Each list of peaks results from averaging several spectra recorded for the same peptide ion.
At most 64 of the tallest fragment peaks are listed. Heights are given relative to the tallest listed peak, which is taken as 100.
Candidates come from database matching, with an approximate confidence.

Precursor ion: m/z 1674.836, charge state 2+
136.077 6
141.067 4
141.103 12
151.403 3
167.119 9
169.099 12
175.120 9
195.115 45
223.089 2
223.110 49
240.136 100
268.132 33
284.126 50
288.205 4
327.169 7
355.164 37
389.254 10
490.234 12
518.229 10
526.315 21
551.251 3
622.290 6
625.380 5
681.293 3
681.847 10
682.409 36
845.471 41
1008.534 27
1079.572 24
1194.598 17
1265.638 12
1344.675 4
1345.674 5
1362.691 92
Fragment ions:
imm. Y 136.077
internal PA-CO 141.103
internal PA 169.099
y1 175.120
internal PAD 284.126
y2 288.205
internal PADA 355.164
y3 389.254
internal PADAY 518.229
y4 526.315
y5 625.380
internal PADAYY 681.293
y6 682.409
y7 845.471
y8 1008.534
y9 1079.572
y10 1194.598
y11 1265.638
y12-H2O 1344.675
y12-NH3 1345.674
y12 1362.691
What it could be:
  M[Oxidation]SNNIRIEEDLLGTREVPADAYYGVHTLR | 90%
Mods: oxidation on M1
Elemental formula: C144H230N42O48S
Calculated mass: 3347.6568 Da
Intensity explained: 60%
Bonds covered: 12 of 28
From protein: Aspartate ammonia-lyase (aspA, P0AC38)
Residues: 1-29
Species: Escherichia coli

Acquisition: The sample material stems from Escherichia coli. These are HCD spectra.